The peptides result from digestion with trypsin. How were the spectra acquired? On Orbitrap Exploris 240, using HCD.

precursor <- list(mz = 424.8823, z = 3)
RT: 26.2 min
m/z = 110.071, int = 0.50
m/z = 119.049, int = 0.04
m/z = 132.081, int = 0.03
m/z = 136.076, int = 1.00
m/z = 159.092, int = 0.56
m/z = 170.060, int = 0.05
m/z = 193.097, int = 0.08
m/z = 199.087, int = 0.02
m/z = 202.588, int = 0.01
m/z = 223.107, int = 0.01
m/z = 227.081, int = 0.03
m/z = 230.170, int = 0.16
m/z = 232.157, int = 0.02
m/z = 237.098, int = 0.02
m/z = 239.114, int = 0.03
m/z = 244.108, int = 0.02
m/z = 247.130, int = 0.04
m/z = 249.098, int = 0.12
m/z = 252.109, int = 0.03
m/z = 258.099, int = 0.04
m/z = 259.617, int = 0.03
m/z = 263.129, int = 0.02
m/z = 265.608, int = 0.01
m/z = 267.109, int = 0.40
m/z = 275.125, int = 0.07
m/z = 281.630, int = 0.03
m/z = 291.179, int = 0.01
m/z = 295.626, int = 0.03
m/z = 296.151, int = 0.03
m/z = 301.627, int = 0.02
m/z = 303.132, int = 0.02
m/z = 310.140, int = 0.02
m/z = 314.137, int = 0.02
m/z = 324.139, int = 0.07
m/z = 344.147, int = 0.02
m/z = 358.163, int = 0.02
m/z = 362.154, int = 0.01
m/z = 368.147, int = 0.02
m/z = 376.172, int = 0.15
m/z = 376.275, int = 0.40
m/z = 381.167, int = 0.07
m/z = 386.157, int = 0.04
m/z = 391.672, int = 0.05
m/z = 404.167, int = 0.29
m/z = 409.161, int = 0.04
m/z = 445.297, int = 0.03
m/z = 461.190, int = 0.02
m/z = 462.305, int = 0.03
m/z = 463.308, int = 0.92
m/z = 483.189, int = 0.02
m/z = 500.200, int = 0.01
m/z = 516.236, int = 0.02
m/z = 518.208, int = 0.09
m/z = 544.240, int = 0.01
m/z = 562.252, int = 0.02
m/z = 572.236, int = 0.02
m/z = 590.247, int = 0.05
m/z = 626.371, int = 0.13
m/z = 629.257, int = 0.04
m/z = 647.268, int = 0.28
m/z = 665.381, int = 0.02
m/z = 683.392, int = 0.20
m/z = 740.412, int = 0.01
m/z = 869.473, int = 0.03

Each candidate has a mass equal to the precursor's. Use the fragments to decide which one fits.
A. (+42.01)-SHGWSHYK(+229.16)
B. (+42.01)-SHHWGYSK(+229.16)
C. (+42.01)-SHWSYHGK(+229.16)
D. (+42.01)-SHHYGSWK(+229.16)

Select B ((+42.01)-SHHWGYSK(+229.16)).

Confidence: high
Identified fragments: 376.275 [y1]; 463.308 [y2]; 232.157 [y2(2+)]; 626.371 [y3]; 683.392 [y4]; 869.473 [y5]; 267.109 [b2]; 404.167 [b3]; 202.588 [b3(2+)]; 590.247 [b4]; 295.626 [b4(2+)]; 647.268 [b5]; 324.139 [b5(2+)]; 445.297 [y2-H2O]; 665.381 [y4-H2O]; 249.098 [b2-H2O]; 386.157 [b3-H2O]; 572.236 [b4-H2O]; 629.257 [b5-H2O]; 239.114 [a2]; 376.172 [a3]; 562.252 [a4]; 244.108 [WG internal]; 247.130 [HH-CO internal]; 275.125 [HH internal]; 381.167 [HWG internal]; 110.071 [H immonium]; 136.076 [Y immonium]; 159.092 [W immonium]; 230.170 [whole tag]